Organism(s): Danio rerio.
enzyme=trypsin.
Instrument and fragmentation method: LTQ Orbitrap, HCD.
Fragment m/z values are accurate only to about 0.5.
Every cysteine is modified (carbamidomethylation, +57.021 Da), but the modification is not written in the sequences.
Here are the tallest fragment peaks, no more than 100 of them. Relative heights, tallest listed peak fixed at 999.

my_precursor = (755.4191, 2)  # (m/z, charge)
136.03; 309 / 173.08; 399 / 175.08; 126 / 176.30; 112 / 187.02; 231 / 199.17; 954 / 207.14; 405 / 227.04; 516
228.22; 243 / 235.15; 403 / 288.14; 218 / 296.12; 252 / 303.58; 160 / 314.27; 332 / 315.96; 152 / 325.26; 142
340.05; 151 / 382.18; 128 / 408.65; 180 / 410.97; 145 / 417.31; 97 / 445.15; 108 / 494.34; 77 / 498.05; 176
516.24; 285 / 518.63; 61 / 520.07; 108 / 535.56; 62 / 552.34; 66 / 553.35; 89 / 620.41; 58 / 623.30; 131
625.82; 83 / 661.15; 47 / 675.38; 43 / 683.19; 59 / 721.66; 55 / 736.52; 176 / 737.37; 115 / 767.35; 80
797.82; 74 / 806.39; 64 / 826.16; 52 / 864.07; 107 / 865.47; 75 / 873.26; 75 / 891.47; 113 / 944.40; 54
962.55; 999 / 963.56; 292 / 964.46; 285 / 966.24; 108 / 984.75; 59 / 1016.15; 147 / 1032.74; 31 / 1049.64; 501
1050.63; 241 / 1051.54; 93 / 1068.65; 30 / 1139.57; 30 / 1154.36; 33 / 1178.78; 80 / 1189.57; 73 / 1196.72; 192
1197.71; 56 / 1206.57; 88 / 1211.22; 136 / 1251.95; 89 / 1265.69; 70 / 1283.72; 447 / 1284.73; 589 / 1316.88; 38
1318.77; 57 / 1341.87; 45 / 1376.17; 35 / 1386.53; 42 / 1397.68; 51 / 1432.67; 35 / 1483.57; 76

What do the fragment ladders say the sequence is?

The uncharged mass of the precursor at m/z 755.4191 (2+) is 1508.824 Da.

For the y series, read from the C-terminus and start from water plus a proton (19.018):
y1 175.08: +156.06 = R
y2 288.14: +113.06 = L/I
y4 552.34: +264.20 = maybe T + Y; order not shown
y5 623.30: +70.96 = A
y6 736.52: +113.22 = L/I
y7 865.47: +128.95 = E
y8 962.55: +97.08 = P
y9 1049.64: +87.09 = S
y10 1196.72: +147.08 = F
y11 1283.72: +87.00 = S
Spacing between the final y ion and MH+: 226.11 = maybe E + P, or L/I + L/I; order not shown

b series from the N-terminal end, starting value H+ (1.007):
b2 227.04: +226.03 = maybe E + P, or L/I + L/I; order not shown
b3 314.27: +87.23 = S

From these steps alone: [226.03 Da]SFSPELA[264.20 Da]LR. Mass does not tell L from I, so L stands for either.

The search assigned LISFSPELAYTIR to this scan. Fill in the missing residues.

226.03 = LI (calculated 226.168)
264.20 = YT (calculated 264.111)
Calculated mass 1508.824 Da; observed 1508.824 Da.

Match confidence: firm
What each peak is:
* 175.08 = y1
* 288.14 = y2
* 552.34 = y4
* 623.30 = y5
* 736.52 = y6
* 865.47 = y7
* 962.55 = y8
* 1049.64 = y9
* 1196.72 = y10
* 1283.72 = y11
* 227.04 = b2
* 314.27 = b3
* 1032.74 = y9-NH3
* 1265.69 = y11-H2O
* 296.12 = b3-H2O
* 1318.77 = b12-NH3
* 199.17 = a2
* 136.03 = imm Y
* 963.56 = y8 13C
* 1050.63 = y9 13C
* 1197.71 = y10 13C